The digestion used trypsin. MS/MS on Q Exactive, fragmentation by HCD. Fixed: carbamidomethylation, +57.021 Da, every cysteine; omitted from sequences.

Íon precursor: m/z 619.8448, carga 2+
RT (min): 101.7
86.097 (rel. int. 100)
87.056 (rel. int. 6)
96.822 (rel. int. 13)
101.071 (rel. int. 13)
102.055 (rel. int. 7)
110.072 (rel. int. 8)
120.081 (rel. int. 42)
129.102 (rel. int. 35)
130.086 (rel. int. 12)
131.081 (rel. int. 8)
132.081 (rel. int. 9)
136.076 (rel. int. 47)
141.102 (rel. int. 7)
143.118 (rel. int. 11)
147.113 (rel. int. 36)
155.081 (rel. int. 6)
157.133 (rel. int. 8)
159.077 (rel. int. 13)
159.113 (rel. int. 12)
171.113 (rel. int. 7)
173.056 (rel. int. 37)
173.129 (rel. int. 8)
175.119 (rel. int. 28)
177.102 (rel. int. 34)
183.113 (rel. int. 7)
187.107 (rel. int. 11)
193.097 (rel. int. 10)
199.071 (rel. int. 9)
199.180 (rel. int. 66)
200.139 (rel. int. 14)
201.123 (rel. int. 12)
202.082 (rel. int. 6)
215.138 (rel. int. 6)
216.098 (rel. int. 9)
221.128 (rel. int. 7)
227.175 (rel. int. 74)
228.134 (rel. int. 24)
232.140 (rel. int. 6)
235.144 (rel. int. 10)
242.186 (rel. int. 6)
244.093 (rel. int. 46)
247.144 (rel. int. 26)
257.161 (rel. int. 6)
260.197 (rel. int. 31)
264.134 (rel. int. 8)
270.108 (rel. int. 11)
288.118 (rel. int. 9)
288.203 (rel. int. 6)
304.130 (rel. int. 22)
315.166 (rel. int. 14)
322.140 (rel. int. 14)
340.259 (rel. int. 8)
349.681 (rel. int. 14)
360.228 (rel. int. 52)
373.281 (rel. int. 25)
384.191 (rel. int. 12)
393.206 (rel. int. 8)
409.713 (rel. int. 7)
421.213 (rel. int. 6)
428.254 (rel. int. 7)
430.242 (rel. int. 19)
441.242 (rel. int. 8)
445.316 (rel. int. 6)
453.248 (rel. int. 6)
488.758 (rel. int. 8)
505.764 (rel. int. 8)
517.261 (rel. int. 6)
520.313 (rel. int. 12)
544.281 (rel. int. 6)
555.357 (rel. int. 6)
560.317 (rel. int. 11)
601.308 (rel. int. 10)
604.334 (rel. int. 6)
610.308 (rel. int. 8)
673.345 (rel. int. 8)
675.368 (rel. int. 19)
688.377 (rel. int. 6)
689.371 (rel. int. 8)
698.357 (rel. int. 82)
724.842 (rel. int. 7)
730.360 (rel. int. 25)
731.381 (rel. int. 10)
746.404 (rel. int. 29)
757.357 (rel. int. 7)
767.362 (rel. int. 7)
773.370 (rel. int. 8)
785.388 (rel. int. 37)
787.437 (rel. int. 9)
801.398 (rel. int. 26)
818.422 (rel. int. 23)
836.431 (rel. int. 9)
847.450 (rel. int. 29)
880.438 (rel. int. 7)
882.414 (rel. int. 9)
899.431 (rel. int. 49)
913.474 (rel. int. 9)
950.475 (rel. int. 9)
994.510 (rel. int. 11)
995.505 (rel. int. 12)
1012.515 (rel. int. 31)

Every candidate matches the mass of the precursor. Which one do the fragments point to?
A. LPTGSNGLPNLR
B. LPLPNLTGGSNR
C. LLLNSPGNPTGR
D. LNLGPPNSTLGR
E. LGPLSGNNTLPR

LLLNSPGNPTGR, labeled C. In terms of matched b and y ions, the counts are 2 for A, 3 for B, 12 for C, 3 for D and 2 for E.

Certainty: firm, 99%
Peak labels: y1 at 175.12 | y2 at 232.14 | y4 at 430.24 | y5 at 544.28 | y6 at 601.31 | y7 at 698.36 | y7 2+ at 349.68 | y8 at 785.39 | y9 at 899.43 | y10 at 1012.52 | b2 at 227.18 | b3 at 340.26 | y8-H2O 2+ at 384.19 | y9-NH3 at 882.41 | y10-H2O at 994.51 | a2 at 199.18 | int. LNS at 315.17 | immonium L/I at 86.10 | immonium N at 87.06 | y10-H2O 13C at 995.51